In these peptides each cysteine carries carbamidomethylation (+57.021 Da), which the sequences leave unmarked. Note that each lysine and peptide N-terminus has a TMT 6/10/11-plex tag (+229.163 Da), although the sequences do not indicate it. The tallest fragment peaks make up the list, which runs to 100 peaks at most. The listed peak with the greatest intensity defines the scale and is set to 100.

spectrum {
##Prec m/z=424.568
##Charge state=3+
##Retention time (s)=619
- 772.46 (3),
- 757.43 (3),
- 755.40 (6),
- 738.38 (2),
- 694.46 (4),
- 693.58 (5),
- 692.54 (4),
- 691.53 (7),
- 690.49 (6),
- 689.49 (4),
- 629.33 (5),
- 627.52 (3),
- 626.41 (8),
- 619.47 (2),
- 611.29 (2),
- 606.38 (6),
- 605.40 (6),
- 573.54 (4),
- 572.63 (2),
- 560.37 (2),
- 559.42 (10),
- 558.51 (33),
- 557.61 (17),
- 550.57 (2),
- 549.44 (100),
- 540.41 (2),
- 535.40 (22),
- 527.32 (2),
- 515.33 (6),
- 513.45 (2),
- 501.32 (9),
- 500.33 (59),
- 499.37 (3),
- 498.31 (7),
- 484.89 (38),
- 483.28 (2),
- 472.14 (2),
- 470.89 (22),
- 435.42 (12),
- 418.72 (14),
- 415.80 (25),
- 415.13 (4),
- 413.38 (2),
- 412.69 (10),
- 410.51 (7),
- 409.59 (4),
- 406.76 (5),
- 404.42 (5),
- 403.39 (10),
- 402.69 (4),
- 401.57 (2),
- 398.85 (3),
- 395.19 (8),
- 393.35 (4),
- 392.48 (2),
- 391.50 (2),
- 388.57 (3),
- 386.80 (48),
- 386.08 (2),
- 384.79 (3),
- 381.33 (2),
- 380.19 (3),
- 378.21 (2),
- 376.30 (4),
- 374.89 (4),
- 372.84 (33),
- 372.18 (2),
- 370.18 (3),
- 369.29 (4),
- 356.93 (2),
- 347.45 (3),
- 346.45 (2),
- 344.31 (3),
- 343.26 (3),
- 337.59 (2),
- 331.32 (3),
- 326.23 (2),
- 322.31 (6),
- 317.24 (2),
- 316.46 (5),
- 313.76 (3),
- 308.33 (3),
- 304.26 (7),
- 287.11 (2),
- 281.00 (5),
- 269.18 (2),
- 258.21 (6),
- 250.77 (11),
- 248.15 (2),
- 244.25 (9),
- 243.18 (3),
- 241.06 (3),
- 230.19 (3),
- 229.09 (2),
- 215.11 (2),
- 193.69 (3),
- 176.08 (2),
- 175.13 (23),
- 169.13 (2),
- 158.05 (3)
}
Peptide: REQEPVER, probability 99%
Molecular formula: C50[13C]4H91N16[15N]O18 | Bond coverage: 6 of 7 | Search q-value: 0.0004 | Source protein: Death-inducer obliterator 1 (Dido1, Q8C9B9) | Observed mass: 1270.682 Da | Order not shown by the fragments: R1-E2
Peak assignments:
m/z 549.44: b7 2+
m/z 500.33: y4
m/z 386.80: b4 2+
m/z 484.89: b6 2+
m/z 175.13: y1
m/z 418.72: p-H2O 3+
m/z 435.42: b5 2+
m/z 250.77: y4 2+
m/z 403.39: y3
m/z 501.32: y4 isotope
m/z 626.41: b3-NH3
m/z 304.26: y2
m/z 515.33: b2
m/z 629.33: y5
m/z 627.52: b3-NH3 isotope
m/z 757.43: y6
m/z 772.46: b4

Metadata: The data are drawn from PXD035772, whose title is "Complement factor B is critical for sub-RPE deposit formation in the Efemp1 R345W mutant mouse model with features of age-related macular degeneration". This sample is of Mus musculus origin. Proteolysis: trypsin. Mass spectrometer: Orbitrap Fusion Lumos. Fragmentation method: CID. MS2 resolution: low (0.5 m/z tolerance).